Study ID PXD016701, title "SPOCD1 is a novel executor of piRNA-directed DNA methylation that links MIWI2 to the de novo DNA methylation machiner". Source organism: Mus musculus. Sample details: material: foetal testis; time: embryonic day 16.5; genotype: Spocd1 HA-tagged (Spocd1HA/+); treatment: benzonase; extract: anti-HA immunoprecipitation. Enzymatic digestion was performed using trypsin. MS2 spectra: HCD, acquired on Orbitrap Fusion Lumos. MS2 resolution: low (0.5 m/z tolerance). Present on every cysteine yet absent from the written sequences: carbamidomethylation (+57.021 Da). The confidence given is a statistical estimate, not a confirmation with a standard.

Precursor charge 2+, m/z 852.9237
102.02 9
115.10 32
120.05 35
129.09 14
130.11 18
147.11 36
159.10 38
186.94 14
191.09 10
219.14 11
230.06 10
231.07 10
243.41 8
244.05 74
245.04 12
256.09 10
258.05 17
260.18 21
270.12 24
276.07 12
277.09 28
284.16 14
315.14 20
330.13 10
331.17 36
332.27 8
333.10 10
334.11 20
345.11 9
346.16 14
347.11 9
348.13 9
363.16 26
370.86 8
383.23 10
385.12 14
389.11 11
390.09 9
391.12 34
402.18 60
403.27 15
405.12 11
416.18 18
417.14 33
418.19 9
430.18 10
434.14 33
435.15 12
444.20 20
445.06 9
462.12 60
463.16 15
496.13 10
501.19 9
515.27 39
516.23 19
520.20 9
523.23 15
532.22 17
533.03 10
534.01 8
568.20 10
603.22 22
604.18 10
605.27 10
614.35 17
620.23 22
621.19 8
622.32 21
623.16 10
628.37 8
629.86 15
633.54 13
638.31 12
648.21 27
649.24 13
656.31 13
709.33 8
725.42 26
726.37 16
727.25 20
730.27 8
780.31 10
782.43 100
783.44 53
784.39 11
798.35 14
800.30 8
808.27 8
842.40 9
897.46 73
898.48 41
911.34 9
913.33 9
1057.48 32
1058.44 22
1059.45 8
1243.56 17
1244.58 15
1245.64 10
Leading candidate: GGEFAWCDGPLLAALK
Probability correct: 99%
Share of listed intensity explained: 56%
Bonds covered: 14 of 15
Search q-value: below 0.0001
Protein: Midasin (Mdn1, A2ANY6)
Location: 1795-1810
Protein's organism: Mus musculus
What each peak is: 147.11 is y1 | 260.18 is y2 | 331.17 is y3 | 402.18 is y4 | 515.27 is y5 | 628.37 is y6 | 725.42 is y7 | 782.43 is y8 | 897.46 is y9 | 1057.48 is y10 | 1243.56 is y11 | 622.32 is y11^2 | 115.10 is b2 | 244.05 is b3 | 391.12 is b4 | 462.12 is b5 | 648.21 is b6 | 808.27 is b7 | 444.20 is b5-18 | 363.16 is a4 | 434.14 is a5 | 620.23 is a6 | 780.31 is a7 | 120.05 is imm F | 159.10 is imm W | 403.27 is y4 isotope | 463.16 is b5 isotope | 649.24 is b6 isotope | 726.37 is y7 isotope | 783.44 is y8 isotope | 898.48 is y9 isotope | 1058.44 is y10 isotope | 1244.58 is y11 isotope